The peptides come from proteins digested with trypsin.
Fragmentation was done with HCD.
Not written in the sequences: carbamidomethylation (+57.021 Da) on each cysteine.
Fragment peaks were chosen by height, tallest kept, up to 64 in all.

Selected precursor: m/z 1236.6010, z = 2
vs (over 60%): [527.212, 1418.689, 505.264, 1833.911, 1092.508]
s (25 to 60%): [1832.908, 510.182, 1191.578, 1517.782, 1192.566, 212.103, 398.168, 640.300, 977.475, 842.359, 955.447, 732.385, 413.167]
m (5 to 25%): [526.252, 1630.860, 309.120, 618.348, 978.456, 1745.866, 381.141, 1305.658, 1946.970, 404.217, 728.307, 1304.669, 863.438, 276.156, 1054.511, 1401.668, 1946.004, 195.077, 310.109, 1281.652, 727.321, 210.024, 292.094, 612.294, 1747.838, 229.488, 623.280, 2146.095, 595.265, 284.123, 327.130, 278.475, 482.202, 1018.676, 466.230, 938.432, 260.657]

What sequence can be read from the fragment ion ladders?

Converting the precursor at m/z 1236.6010 (2+) to neutral mass gives 2471.187 Da.

y ions read from the C-terminal end; the starting point is water plus a proton (19.018):
y2 276.156: +257.138 = maybe E + K, or R + T; order not shown
y3 404.217: +128.061 = Q
y4 505.264: +101.047 = T
y5 618.348: +113.084 = L/I
y6 732.385: +114.037 = N
y7 863.438: +131.053 = M
y8 977.475: +114.037 = N
y9 1092.508: +115.033 = D
y10 1191.578: +99.070 = V
y11 1304.669: +113.091 = L/I
y13 1517.782: +213.113 = maybe G + R, or N + V; order not shown
y14 1630.860: +113.078 = L/I
y16 1832.908: +202.048 = maybe D + S; order not shown
y17 1946.004: +113.096 = L/I
y19 2146.095: +200.091 = maybe A + E; order not shown
Interval from the last y ion to the full peptide (MH+): 326.10 = a gap (residues unknown)

We read the b series from the N-terminus, starting from a proton (1.007):
b2 212.103: +211.096 = maybe N + P; order not shown
b3 327.130: +115.027 = D
b4 398.168: +71.038 = A
b5 527.212: +129.044 = E
b6 640.300: +113.088 = L/I
b7 727.321: +87.021 = S
b8 842.359: +115.038 = D
b9 955.447: +113.088 = L/I
b10 1054.511: +99.064 = V
b12 1281.652: +227.141 = maybe A + R, or L/I + N, or Q + V; order not shown

Joining the ladders at b 1054.511 and y 1304.669: 114.02 = N

Partial sequence: (211.096 Da)DAELSDLVNLVDNMNLTQ(257.138 Da). Any L could be I.

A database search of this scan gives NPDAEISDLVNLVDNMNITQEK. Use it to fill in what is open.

211.096 Da is NP, whose residues add up to 211.096.
257.138 Da is EK, whose residues add up to 257.138.
Calculated mass 2471.185 Da; observed 2471.187 Da.

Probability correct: 0.99
Annotated peaks: 276.156 [y2], 404.217 [y3], 505.264 [y4], 618.348 [y5], 732.385 [y6], 863.438 [y7], 977.475 [y8], 1092.508 [y9], 1191.578 [y10], 1304.669 [y11], 1418.689 [y12], 1517.782 [y13], 1630.860 [y14], 1745.866 [y15], 1832.908 [y16], 1946.004 [y17], 2146.095 [y19], 212.103 [b2], 327.130 [b3], 398.168 [b4], 527.212 [b5], 640.300 [b6], 727.321 [b7], 842.359 [b8], 955.447 [b9], 1054.511 [b10], 1281.652 [b12], 1401.668 [y12-NH3], 195.077 [b2-NH3], 309.120 [b3-H2O], 310.109 [b3-NH3], 381.141 [b4-NH3], 510.182 [b5-NH3], 623.280 [b6-NH3], 938.432 [b9-NH3], 284.123 [PDA internal], 413.167 [PDAE internal], 526.252 [PDAEI internal], 1833.911 [y16 M+1]